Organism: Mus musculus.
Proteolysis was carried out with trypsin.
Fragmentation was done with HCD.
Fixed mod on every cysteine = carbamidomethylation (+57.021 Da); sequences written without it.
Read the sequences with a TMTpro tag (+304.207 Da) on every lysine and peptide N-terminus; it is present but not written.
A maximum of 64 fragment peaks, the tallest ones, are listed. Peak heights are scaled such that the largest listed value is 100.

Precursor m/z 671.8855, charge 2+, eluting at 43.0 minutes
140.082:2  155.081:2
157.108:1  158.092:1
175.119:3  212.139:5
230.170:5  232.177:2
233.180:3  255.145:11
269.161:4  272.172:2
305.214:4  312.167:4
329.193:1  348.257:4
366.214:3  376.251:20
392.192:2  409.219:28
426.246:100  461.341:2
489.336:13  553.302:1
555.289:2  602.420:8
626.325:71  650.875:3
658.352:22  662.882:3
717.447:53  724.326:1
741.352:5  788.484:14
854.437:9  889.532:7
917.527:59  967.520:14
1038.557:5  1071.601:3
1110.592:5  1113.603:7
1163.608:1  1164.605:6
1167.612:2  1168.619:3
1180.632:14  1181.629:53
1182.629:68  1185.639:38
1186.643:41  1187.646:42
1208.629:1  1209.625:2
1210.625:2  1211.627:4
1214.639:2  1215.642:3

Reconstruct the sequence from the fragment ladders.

The precursor's neutral mass is 1341.756 Da, given m/z 671.8855 and charge 2+.

Here is the y series, read from the C-terminus and starting from water plus a proton (19.018):
y1 175.119: +156.101 = R
y2 272.172: +97.053 = P
y3 329.193: +57.021 = G
y4 426.246: +97.053 = P
y5 555.289: +129.043 = E
y6 626.325: +71.036 = A
y7 741.352: +115.027 = D
y8 854.437: +113.085 = L/I
y9 967.520: +113.083 = L/I
From: last y ion; to: whole peptide (MH+); difference: 375.24 = A with the terminal +304.21

The b series goes from the N-terminus, and its starting value is a proton (1.007):
b1 376.251: +375.244 = A with the terminal +304.21
b2 489.336: +113.085 = L/I
b3 602.420: +113.084 = L/I
b4 717.447: +115.027 = D
b5 788.484: +71.037 = A
b6 917.527: +129.043 = E
b8 1071.601: +154.074 = a gap that fits G + P (order open)
From the last b ion to the whole peptide (MH+, less water): 253.15 = a gap that fits P + R (order open)

The match is AILDAEPGPR (calculated mass 1341.758 Da). The steps do not tell L from I, so the letters chosen there are not shown by the ladders.

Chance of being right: 99%
Peak identities: 155.081: internal-PG, 157.108: y1-H2O, 158.092: y1-NH3, 175.119: y1, 255.145: y2-NH3, 272.172: y2, 305.214: cleaved tag, 312.167: y3-NH3, 329.193: y3, 348.257: a1, 376.251: b1, 409.219: y4-NH3, 426.246: y4, 461.341: a2, 489.336: b2, 555.289: y5, 602.420: b3, 626.325: y6, 662.882: p-H2O++, 717.447: b4, 724.326: y7-NH3, 741.352: y7, 788.484: b5, 854.437: y8, 889.532: a6, 917.527: b6, 967.520: y9, 1071.601: b8